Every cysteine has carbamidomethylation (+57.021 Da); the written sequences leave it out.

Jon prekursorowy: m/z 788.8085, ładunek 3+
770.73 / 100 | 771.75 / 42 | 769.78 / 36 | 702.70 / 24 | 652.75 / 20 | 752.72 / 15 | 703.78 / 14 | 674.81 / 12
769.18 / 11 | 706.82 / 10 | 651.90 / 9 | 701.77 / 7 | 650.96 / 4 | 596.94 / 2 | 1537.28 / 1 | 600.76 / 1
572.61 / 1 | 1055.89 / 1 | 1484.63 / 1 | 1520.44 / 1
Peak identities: 770.73 -> y7 | 771.75 -> y7 M+1
Possible sequences:
  FILTAREQKLPIAILNIGPTR (prob. 0.60)
  something unlisted (prob. 0.40)

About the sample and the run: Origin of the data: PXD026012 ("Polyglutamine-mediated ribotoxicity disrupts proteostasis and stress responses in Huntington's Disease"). Organisms in this study: Homo sapiens and Mus musculus. Recorded for this sample: method: CID, ion trap MS/MS peak list (MaxQuant). The proteins underwent trypsin digestion. MS2 resolution: low (0.5 m/z tolerance).